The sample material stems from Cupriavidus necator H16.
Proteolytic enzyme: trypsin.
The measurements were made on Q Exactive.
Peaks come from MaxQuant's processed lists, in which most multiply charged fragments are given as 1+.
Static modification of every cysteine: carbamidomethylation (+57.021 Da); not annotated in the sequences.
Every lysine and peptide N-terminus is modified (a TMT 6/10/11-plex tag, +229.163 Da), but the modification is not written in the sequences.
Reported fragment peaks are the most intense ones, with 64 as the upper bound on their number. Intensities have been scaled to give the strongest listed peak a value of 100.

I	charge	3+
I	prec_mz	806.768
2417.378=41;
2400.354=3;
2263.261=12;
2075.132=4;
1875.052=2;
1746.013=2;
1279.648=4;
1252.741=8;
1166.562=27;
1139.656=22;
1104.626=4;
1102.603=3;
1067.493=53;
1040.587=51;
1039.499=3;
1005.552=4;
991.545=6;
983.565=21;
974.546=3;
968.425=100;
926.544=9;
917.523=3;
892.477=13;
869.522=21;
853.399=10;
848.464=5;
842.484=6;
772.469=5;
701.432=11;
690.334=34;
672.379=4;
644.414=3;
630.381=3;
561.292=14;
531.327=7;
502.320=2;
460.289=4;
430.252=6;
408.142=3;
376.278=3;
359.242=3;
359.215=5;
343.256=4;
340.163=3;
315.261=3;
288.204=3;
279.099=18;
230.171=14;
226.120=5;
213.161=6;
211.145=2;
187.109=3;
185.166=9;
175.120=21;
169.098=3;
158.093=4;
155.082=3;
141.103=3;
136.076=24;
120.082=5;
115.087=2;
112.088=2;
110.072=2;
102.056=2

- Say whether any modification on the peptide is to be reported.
  The answer is no.

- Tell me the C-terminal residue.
  The residue is arginine (R).

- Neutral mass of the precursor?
  2417.282 Da, which is the difference m/z − 1.00728 multiplied by 3.

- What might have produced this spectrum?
  EAMEYDVVIVGGGPAGLATAIR
Assignment confidence: near certain

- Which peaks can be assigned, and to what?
  968.425 = b6; 1067.493 = b7; 1040.587 = y12; 690.334 = b4; 1166.562 = b8; 136.076 = immonium Y; 1139.656 = y13; 869.522 = y9; 983.565 = y11; 175.120 = y1; 279.099 = int(YD); 230.171 = intact tag; 561.292 = b3; 701.432 = y7; 853.399 = b5; 926.544 = y10; 185.166 = int(VI-CO); 1252.741 = y14; 531.327 = y5; 430.252 = b2; 213.161 = int(VI); 226.120 = int(GPA); 772.469 = y8; 359.215 = b1; 158.093 = y1-NH3; 1279.648 = b9; 460.289 = y4; 169.098 = int(PA); 288.204 = y2; 1039.499 = a7; 408.142 = int(EYD); 141.103 = int(PA-CO); 359.242 = y3; 155.082 = int(GP); 644.414 = y6; 102.056 = immonium E; 112.088 = immonium R-NH3

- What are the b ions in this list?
  b1, b2, b3, b4, b5, b6, b7, b8 and b9.

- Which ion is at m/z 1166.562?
  The m/z 1166.562 peak is b8, meaning the first 8 residues (EAMEYDVV), charge 1+.

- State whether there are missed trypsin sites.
  Count: 0.